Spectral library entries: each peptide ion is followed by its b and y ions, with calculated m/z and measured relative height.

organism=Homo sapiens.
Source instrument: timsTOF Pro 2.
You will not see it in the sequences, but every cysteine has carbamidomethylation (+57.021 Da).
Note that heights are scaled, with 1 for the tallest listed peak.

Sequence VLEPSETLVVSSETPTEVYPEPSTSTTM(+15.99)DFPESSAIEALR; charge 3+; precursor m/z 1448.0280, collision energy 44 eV
488.283 [0.79] = y4+
601.367 [0.63] = y5+
610.320 [0.80] = y11++
759.436 [0.69] = y7+
846.468 [0.59] = y8+
869.461 [0.70] = b8+
968.530 [1.00] = b9+
1067.598 [0.51] = b10+
1072.563 [0.16] = y10+
1154.630 [0.15] = b11+
1219.632 [0.35] = y11+
1334.659 [0.46] = y12+
1471.753 [0.12] = b14+

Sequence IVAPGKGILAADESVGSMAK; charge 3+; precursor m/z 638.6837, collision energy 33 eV
213.160 [0.32] = b2+
284.197 [0.34] = b3+
349.190 [0.28] = y3+
425.281 [0.39] = b9++
436.222 [0.13] = y4+
493.244 [0.60] = y5+
496.319 [0.28] = b11++
553.832 [0.13] = b12++
566.366 [0.53] = b6+
592.312 [0.62] = y6+
618.353 [0.36] = b13++
623.388 [0.13] = b7+
679.344 [0.81] = y7+
736.472 [0.28] = b8+
738.890 [0.40] = y15++
767.401 [0.52] = y16++
808.387 [0.41] = y8+
815.927 [1.00] = y17++
849.556 [0.19] = b9+
851.446 [0.93] = y18++
900.980 [0.83] = y19++
920.593 [0.11] = b10+
923.414 [0.81] = y9+
994.451 [0.26] = y10+
1065.488 [0.45] = y11+
1178.572 [0.22] = y12+
1291.656 [0.21] = y13+
1348.678 [0.18] = y14+

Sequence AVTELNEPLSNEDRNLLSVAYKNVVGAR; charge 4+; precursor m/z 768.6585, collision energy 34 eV
272.160 [0.66] = b3+
303.178 [0.22] = y3+
401.203 [0.75] = b4+
402.246 [0.65] = y4+
489.280 [0.49] = y9++
501.314 [0.81] = y5+
514.287 [0.35] = b5+
615.357 [0.50] = y6+
628.330 [0.75] = b6+
743.452 [0.54] = y7+
752.436 [0.54] = y14++
757.373 [1.00] = b7+
854.425 [0.56] = b8+
898.445 [0.53] = b16++
906.516 [0.32] = y8+
954.987 [0.88] = b17++
977.553 [0.23] = y9+
1053.059 [0.45] = y19++
1158.127 [0.57] = y21++
1163.653 [0.39] = y11+
1279.670 [0.57] = y23++

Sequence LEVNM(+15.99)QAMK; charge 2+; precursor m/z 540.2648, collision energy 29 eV
243.134 [1.00] = b2+
456.245 [0.37] = b4+
603.281 [0.36] = b5+
624.284 [0.41] = y5+
738.327 [0.66] = y6+
837.396 [0.76] = y7+
933.417 [0.40] = b8+
966.438 [0.64] = y8+

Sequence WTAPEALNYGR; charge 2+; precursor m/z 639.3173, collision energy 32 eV
288.134 [0.20] = b2+
359.171 [0.33] = b3+
395.204 [0.16] = y3+
509.247 [0.12] = y4+
585.267 [0.33] = b5+
622.331 [0.20] = y5+
693.368 [0.29] = y6+
822.410 [0.44] = y7+
919.463 [1.00] = y8+
990.500 [0.52] = y9+
1091.548 [0.36] = y10+

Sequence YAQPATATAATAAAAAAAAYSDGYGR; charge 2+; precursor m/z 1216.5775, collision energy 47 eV
363.166 [0.43] = b3+
452.225 [1.00] = y4+
460.219 [0.80] = b4+
567.252 [0.43] = y5+
632.304 [0.31] = b6+
654.284 [0.71] = y6+
703.341 [0.40] = b7+
804.389 [0.59] = b8+
817.348 [0.69] = y7+
875.426 [0.43] = b9+
888.385 [0.75] = y8+
946.463 [0.34] = b10+
959.422 [0.49] = y9+
1030.459 [0.36] = y10+
1047.510 [0.50] = b11+
1101.496 [0.34] = y11+
1118.548 [0.38] = b12+
1172.533 [0.21] = y12+
1189.585 [0.28] = b13+
1243.570 [0.11] = y13+
1331.659 [0.09] = b15+
1385.644 [0.08] = y15+
1402.696 [0.49] = b16+
1473.733 [0.57] = b17+
1615.807 [0.20] = b19+

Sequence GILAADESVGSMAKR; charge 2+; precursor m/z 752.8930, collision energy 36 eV
284.197 [1.00] = b3+
303.214 [0.65] = y2+
355.234 [0.80] = b4+
374.251 [0.28] = y3+
426.271 [0.52] = b5+
505.292 [0.24] = y4+
541.298 [0.82] = b6+
592.324 [0.58] = y5+
649.345 [0.95] = y6+
670.341 [0.76] = b7+
748.413 [0.45] = y7+
757.373 [0.53] = b8+
835.445 [0.79] = y8+
856.441 [0.58] = b9+
964.488 [0.86] = y9+
1079.515 [0.26] = y10+
1150.552 [0.73] = y11+
1221.589 [0.70] = y12+
1330.667 [0.70] = b14+
1334.673 [0.14] = y13+

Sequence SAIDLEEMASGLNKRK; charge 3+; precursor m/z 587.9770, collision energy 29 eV
272.160 [0.26] = b3+
329.722 [0.30] = y5++
567.308 [0.30] = y10++
629.314 [0.18] = b6+
631.830 [0.56] = y11++
658.436 [0.29] = y5+
688.372 [0.62] = y12++
715.457 [0.08] = y6+
745.885 [0.28] = y13++
802.427 [1.00] = y14++
802.489 [0.22] = y7+
808.409 [0.40] = b15++
873.526 [0.18] = y8+
1004.567 [0.10] = y9+

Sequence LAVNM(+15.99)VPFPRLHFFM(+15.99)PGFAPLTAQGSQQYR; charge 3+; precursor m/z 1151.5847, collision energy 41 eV
545.275 [0.58] = b5+
965.497 [0.78] = b16++
1103.060 [0.71] = b19++
1151.580 [0.72] = y10+
1151.587 [1.00] = b20++
1248.633 [0.36] = y11+

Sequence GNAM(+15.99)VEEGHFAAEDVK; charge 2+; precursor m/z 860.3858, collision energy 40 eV
243.109 [0.36] = b3+
246.181 [1.00] = y2+
361.208 [0.96] = y3+
390.144 [0.95] = b4+
489.213 [0.42] = b5+
561.288 [0.47] = y5+
618.255 [0.57] = b6+
632.325 [0.11] = y6+
747.298 [0.54] = b7+
779.393 [0.45] = y7+
804.319 [0.21] = b8+
916.452 [0.43] = y8+
941.378 [0.27] = b9+
973.474 [0.65] = y9+
1088.447 [0.37] = b10+
1102.516 [0.89] = y10+
1159.484 [0.26] = b11+
1230.521 [0.44] = b12+
1231.559 [0.54] = y11+
1330.627 [0.10] = y12+
1474.590 [0.47] = b14+

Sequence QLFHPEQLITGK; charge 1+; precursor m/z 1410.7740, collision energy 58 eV
418.266 [0.70] = y4+
526.277 [0.23] = b4+
531.350 [0.68] = y5+
623.330 [0.54] = b5+
659.409 [0.97] = y6+
752.373 [0.33] = b6+
788.451 [0.51] = y7+
880.431 [0.38] = b7+
885.504 [1.00] = y8+
993.515 [0.38] = b8+
1022.563 [0.12] = y9+
1106.599 [0.46] = b9+
1169.631 [0.11] = y10+
1207.647 [0.51] = b10+
1264.668 [0.93] = b11+

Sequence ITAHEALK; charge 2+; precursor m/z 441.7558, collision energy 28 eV
215.139 [0.05] = b2+
260.197 [0.09] = y2+
331.234 [0.12] = y3+
423.235 [0.10] = b4+
460.277 [0.38] = y4+
552.278 [0.11] = b5+
597.336 [0.45] = y5+
623.315 [0.51] = b6+
668.373 [0.87] = y6+
736.399 [0.12] = b7+
769.420 [1.00] = y7+

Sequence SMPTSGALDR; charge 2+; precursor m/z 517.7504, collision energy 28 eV
219.080 [0.11] = b2+
290.146 [0.13] = y2+
403.230 [0.11] = y3+
417.180 [0.07] = b4+
474.267 [0.15] = y4+
504.212 [0.08] = b5+
531.289 [0.18] = y5+
618.321 [0.66] = y6+
719.368 [0.72] = y7+
816.421 [1.00] = y8+
947.461 [0.08] = y9+